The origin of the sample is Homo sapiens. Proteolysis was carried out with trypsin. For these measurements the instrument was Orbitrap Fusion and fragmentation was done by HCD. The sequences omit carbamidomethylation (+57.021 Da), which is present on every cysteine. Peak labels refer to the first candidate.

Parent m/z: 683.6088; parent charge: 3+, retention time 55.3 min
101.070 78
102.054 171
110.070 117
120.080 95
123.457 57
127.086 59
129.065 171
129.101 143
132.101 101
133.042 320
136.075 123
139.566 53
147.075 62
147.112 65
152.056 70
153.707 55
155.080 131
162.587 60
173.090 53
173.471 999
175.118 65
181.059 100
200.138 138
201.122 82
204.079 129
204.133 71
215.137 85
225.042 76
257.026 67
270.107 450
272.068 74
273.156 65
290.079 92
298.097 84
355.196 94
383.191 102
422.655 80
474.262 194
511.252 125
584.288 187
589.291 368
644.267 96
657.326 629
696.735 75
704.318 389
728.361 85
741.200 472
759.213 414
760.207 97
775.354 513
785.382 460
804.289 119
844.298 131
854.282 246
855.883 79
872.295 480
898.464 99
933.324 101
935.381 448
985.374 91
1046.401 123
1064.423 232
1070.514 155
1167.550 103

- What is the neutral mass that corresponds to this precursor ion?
  The value is 2047.805 Da, the product of (m/z − 1.00728) and 3.

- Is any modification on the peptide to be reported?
  No modification to report.

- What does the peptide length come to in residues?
  Residues: 17.

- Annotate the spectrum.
  132.101,y1+ +L
474.262,y4+ +RAD
589.291,y5+ +D
704.318,y6+ +D
775.354,y7+ +A
935.381,y8+ +C
1064.423,y9+ +E
290.079,b2+ +EC
759.213,b6+
872.295,b7+ +L
985.374,b8+ +L
1046.401,y9-H2O+
272.068,b2-H2O+
741.200,b6-H2O+
854.282,b7-H2O+
102.054,a1+
844.298,a7+
110.070,Imm-H
133.042,Imm-C(cam)

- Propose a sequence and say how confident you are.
  ECCHGDLLECADDRADL 99%

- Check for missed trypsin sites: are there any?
  1, on the C-terminal side of R14.

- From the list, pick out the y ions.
  y1, y4, y5, y6, y7, y8 and y9.